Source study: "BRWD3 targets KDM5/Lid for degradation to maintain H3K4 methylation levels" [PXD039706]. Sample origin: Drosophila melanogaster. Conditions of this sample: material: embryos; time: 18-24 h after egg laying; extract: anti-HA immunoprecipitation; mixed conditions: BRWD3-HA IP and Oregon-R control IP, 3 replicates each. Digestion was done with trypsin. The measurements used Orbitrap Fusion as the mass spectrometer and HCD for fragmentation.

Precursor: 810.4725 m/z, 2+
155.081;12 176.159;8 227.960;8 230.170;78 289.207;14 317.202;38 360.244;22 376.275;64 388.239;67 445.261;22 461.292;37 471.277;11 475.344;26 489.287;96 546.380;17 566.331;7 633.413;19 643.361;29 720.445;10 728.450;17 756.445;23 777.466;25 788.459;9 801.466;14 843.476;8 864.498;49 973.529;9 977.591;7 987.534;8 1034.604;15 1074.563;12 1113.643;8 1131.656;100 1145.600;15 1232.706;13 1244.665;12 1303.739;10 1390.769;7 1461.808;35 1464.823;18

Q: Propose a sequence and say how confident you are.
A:
- (tmt)-SATPGISGSSAVK(tmt) - 0.99

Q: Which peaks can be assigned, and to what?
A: 376.275: y1 | 475.344: y2 | 546.380: y3 | 633.413: y4 | 720.445: y5 | 777.466: y6 | 864.498: y7 | 977.591: y8 | 1034.604: y9 | 1131.656: y10 | 566.331: y10 2+ | 1232.706: y11 | 1303.739: y12 | 317.202: b1 | 388.239: b2 | 489.287: b3 | 643.361: b5 | 756.445: b6 | 843.476: b7 | 987.534: b9 | 1074.563: b10 | 1145.600: b11 | 1244.665: b12 | 1113.643: y10-H2O | 471.277: b3-H2O | 289.207: a1 | 360.244: a2 | 461.292: a3 | 728.450: a6 | 801.466: precursor-H2O 2+ | 155.081: PG internal | 230.170: cleaved tag

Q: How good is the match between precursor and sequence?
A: m/z (calc) = 810.4721; error = +0.5 ppm.